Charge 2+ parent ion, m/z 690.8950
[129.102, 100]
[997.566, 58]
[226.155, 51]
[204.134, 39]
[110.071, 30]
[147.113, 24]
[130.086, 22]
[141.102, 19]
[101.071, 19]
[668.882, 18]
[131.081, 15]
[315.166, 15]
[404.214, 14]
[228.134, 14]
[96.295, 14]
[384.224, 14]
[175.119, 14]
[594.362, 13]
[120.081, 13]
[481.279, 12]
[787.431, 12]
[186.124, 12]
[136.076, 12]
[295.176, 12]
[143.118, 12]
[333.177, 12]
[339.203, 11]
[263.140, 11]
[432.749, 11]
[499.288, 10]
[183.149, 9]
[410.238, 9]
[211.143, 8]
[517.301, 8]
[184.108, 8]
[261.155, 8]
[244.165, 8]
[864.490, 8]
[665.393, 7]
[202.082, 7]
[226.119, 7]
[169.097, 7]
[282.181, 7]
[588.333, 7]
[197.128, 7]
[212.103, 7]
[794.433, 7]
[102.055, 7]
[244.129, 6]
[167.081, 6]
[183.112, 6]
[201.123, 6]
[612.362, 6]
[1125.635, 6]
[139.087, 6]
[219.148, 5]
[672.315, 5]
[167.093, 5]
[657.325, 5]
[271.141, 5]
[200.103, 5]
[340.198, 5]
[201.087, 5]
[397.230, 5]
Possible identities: {"[Carbamidomethyl]-TPKPIAQALAEGK": "70%"}
Measured neutral mass: 1379.775 Da
Annotation: 101.071 is Imm-Q, 102.055 is Imm-E, 129.102 is y1-H2O, 130.086 is y1-NH3, 131.081 is a1, 147.113 is y1, 186.124 is y2-H2O, 204.134 is y2, 228.134 is a2, 271.141 is int. AQA, 282.181 is int. PIA, 315.166 is y3-H2O, 333.177 is y3, 384.224 is b3, 397.230 is b7^2, 404.214 is y4, 410.238 is int. PIAQ, 432.749 is b8^2, 481.279 is b4, 499.288 is y10^2, 517.301 is y5, 588.333 is y6, 594.362 is b5, 665.393 is b6, 787.431 is y8, 864.490 is b8, 997.566 is y10

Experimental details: Source species: Escherichia coli. For digestion, trypsin was used. Recorded with HCD fragmentation (instrument: Q Exactive).